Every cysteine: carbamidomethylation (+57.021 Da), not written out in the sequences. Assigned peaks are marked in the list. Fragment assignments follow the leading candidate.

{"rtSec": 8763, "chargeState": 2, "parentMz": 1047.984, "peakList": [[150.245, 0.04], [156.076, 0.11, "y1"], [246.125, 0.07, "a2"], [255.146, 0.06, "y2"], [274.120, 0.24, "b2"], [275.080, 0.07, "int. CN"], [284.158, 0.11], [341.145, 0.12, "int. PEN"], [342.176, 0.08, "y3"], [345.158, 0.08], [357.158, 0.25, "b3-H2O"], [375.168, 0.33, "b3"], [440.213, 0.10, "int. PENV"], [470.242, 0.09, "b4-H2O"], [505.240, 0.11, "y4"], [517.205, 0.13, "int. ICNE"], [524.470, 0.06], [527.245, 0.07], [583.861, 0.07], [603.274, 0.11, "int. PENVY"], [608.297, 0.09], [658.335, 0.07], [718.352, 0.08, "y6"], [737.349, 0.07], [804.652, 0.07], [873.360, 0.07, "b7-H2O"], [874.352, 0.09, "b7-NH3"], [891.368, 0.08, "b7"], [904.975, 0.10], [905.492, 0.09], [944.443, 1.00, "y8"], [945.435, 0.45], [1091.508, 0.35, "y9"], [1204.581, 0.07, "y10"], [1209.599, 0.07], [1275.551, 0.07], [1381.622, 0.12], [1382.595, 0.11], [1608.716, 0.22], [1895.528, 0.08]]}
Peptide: ICTICNELFPENVYSVH
Confidence: almost certain, 99%
PTMs: only the fixed ones
Chemical formula: C92H139N23O29S2
Calculated monoisotopic mass: 2093.9550 Da
Explained intensity: 64%
Cleavages seen: 10 of 16
Species: Homo sapiens

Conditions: Source organism: Homo sapiens. Sample details: strain: K562; treatment: none (nuclear proteome); extract: nuclear extract, FASP digest; method: label-free, SAX fractionation; fraction: SAX pH 4. Fragmentation type: HCD.